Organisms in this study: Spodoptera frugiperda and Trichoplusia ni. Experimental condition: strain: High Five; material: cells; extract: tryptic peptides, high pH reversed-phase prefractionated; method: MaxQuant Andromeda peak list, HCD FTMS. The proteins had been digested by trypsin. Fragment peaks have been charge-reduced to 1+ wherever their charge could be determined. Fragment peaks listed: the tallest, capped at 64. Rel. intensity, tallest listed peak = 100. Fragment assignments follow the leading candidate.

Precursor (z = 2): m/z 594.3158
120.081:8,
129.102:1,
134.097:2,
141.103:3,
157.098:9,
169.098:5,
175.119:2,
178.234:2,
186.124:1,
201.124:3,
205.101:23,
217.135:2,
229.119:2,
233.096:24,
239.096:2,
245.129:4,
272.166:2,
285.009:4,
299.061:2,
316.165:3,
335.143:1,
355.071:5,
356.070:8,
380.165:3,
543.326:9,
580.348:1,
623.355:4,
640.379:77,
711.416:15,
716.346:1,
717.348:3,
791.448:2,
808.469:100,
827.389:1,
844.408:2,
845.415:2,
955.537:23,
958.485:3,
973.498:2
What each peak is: y_1 = 175.12; y_5 = 543.33; y_5(2+) = 272.17; y_6 = 640.38; y_7 = 711.42; y_8 = 808.47; y_9 = 955.54; b_2 = 233.10; b_3 = 380.17; y_3-NH3 = 316.17; y_6-NH3 = 623.36; y_8-NH3 = 791.45; a_2 = 205.10; int(PA-CO) = 141.10; int(PA) = 169.10; int(LS) = 201.12; int(FP-CO) = 217.14; int(FP) = 245.13; immonium F = 120.08
Peptide candidates:
1) TMFPAPPLSAR: 99%
Modified residues: none | Elemental formula: C54H86N14O14S | Calculated monoisotopic mass: 1186.6169 Da | Error: +0.2 ppm | Bonds covered: 6 of 10 | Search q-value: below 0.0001 | Source protein: DNA ligase (LOC113494405, A0A7E5VJR0) | Position in protein: 365-375 | Species: Trichoplusia ni | Precursor neutral mass: 1186.617 Da | Stretches of unproven order: T1-M2, P7-A10